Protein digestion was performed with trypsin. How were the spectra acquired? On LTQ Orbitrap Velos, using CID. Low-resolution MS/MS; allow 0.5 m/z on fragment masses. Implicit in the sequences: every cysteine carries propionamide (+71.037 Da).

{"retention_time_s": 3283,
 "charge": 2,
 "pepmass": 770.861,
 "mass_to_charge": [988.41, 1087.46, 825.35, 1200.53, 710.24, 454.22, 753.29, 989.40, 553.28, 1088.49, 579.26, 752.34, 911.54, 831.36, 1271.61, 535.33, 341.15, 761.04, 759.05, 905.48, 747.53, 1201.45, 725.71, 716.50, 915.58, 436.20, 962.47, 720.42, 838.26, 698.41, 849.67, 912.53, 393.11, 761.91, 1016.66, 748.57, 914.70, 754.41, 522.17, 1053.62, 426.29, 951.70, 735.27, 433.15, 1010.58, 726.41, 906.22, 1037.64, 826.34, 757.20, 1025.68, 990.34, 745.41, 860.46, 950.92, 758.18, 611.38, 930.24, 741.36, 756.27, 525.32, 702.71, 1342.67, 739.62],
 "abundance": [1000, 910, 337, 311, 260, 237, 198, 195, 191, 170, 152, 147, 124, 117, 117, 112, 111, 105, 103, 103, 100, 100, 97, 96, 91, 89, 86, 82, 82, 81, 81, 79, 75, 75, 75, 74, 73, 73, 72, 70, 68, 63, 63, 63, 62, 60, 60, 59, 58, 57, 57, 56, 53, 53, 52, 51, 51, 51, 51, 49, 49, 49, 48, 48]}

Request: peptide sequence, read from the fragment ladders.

For the precursor at m/z 770.861 in charge state 2+, the neutral mass is 1539.707 Da.

The y ions, taken from the C-terminus, build up from water plus a proton (19.018):
y ion 393.11: +374.09 = residues left unassigned
y ion 522.17: +129.06 = E
y ion 579.26: +57.09 = G
y ion 710.24: +130.98 = M
y ion 825.35: +115.11 = D
y ion 988.41: +163.06 = Y
y ion 1087.46: +99.05 = V
y ion 1200.53: +113.07 = L/I
y ion 1271.61: +71.08 = A
y ion 1342.67: +71.06 = A
Step from the final y ion to the whole peptide (MH+): 198.04 = possibly P + T, or V + V (order not shown)

The b ions, taken from the N-terminus, build up from a proton (1.007):
b ion 341.15: +340.14 = residues left unassigned
b ion 454.22: +113.07 = L/I
b ion 553.28: +99.06 = V
b ion 716.50: +163.22 = Y
b ion 831.36: +114.86 = D
b ion 962.47: +131.11 = M

From these steps alone: <198.04>AALVYDMGE<374.09>. Read L as L or I.

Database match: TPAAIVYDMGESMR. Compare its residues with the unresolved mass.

Gap 198.04 -> TP (198.100)
Gap 374.09 -> SMR (374.174)
Calculated mass 1539.706 Da; observed 1539.707 Da.

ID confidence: 0.99
Explained peaks: 988.41 y_8 | 1087.46 y_9 | 825.35 y_7 | 1200.53 y_10 | 710.24 y_6 | 454.22 b_5 | 989.40 y_8 iso1 | 553.28 b_6 | 1088.49 y_9 iso1 | 579.26 y_5 | 831.36 b_8 | 1271.61 y_11 | 535.33 b_6-H2O | 341.15 b_4 | 1201.45 y_10 iso1 | 716.50 b_7 | 436.20 b_5-H2O | 962.47 b_9 | 720.42 y_13(2+) | 698.41 b_7-H2O | 393.11 y_3 | 522.17 y_4 | 426.29 a_5 | 826.34 y_7 iso1 | 525.32 a_6 | 1342.67 y_12